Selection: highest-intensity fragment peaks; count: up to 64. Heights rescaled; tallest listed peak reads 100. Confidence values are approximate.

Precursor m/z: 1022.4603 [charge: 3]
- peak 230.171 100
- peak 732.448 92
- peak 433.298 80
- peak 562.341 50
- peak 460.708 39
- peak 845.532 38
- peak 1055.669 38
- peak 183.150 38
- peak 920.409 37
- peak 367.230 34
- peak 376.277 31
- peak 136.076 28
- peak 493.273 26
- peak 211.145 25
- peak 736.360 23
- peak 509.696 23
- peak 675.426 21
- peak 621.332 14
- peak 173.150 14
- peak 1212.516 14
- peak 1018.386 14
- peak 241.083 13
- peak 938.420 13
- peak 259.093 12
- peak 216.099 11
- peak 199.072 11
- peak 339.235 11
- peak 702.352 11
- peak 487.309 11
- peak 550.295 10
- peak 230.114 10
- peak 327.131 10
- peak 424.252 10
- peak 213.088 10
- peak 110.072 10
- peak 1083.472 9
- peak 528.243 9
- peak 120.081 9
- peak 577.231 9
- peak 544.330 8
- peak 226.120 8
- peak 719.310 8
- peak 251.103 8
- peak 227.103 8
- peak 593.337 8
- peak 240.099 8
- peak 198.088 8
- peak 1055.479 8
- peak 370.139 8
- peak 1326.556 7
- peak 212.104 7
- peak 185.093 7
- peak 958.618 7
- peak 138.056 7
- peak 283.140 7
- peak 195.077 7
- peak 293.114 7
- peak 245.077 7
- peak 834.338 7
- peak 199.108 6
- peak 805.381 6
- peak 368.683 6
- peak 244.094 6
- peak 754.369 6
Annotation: 376.277: y1 +K(tmt), 433.298: y2 +G, 562.341: y3 +E, 675.426: y4 +L, 732.448: y5 +G, 845.532: y6 +L, 958.618: y7 +L, 1055.669: y8 +P, 367.230: b1 +(tmt)-H, 424.252: b2 +G, 719.310: b5 +S(ph)GA, 834.338: b6 +D, 544.330: y3-H2O, 493.273: b3-H3PO4, 550.295: b4-H3PO4, 621.332: b5-H3PO4, 736.360: b6-H3PO4, 368.683: b6-H3PO4++, 1018.386: b8-H3PO4, 509.696: b8-H3PO4++, 339.235: a1, 183.150: PL-CO internal, 185.093: DP-CO internal, 198.088: NT-H2O internal, 211.145: PL internal, 212.104: TQ-H2O internal, 213.088: DP internal, 216.099: NT internal, 230.114: TQ internal, 244.094: EN internal, 293.114: YE internal, 110.072: Imm-H, 136.076: Imm-Y, 230.171: tag ion
ID: (tmt)-HGS(ph)GADS(ph)DYENTQSGDPLLGLEGK(tmt) (0.60) / (tmt)-HGS(ph)GADSDYENTQS(ph)GDPLLGLEGK(tmt) (0.15) / (tmt)-HGS(ph)GADSDY(ph)ENTQSGDPLLGLEGK(tmt) (0.10) / (tmt)-HGS(ph)GADSDYENT(ph)QSGDPLLGLEGK(tmt) (0.10)
The fragments leave the site open.
Protein match: ARF GTPase-activating protein GIT1 (Git1, Q68FF6)
Position in protein: 599-622
Observed mass: 3064.359 Da

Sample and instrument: The sample is from Mus musculus. Sample details: strain: C57BL/6J; material: pancreatic islets.